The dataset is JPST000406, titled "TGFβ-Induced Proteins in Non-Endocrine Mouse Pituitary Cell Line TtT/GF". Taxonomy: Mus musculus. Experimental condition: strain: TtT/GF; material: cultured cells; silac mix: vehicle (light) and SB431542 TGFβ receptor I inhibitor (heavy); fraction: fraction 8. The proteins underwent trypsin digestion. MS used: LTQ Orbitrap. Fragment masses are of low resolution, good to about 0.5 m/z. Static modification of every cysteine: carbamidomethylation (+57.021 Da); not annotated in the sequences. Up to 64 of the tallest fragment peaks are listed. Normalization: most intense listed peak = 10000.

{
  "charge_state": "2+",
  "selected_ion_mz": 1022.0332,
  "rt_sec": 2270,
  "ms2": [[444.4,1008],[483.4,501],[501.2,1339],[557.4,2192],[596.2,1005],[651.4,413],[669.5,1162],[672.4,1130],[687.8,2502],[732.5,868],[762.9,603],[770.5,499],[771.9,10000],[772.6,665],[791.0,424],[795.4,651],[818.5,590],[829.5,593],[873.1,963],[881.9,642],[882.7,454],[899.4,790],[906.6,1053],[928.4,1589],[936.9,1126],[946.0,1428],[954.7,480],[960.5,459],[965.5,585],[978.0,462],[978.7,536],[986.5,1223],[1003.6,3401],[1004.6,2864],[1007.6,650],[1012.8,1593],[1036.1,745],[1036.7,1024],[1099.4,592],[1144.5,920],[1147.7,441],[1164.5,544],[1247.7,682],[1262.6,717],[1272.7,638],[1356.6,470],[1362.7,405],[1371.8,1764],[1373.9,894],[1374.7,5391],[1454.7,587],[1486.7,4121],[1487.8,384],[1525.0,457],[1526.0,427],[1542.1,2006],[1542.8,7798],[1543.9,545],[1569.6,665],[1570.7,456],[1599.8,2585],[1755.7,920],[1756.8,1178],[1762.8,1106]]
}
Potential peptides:
#1 LGQSDPAPLQHQVDIYQK[Label:13C(6)] (prob. 99%)
Mass error: -0.5 ppm
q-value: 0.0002
Neutral mass: 2042.052 Da
Residues the ladder does not order: G2-S4, P6-A7, P8-L9
Annotation: 444.4 -> y(3); 557.4 -> y(4); 672.4 -> y(5); 899.4 -> y(7); 1036.7 -> y(8); 1164.5 -> y(9); 1374.7 -> y(11); 687.8 -> y(11) 2+; 1542.8 -> y(13); 771.9 -> y(13) 2+; 829.5 -> y(14) 2+; 965.5 -> y(17) 2+; 501.2 -> b(5); 669.5 -> b(7); 1007.6 -> b(10); 1144.5 -> b(11); 1272.7 -> b(12); 1371.8 -> b(13); 1486.7 -> b(14); 1599.8 -> b(15); 1762.8 -> b(16); 946.0 -> b(17) 2+; 1147.7 -> y(9)-NH3; 1525.0 -> y(13)-H2O; 483.4 -> b(5)-H2O; 651.4 -> b(7)-H2O; 873.1 -> y(15) 2+ or b(16)-H2O 2+; 936.9 -> y(16) 2+ or b(17)-H2O 2+; 1012.8 -> precursor-H2O 2+; 1487.8 -> b(14) iso1; 1526.0 -> y(13)-H2O iso1; 1543.9 -> y(13) iso1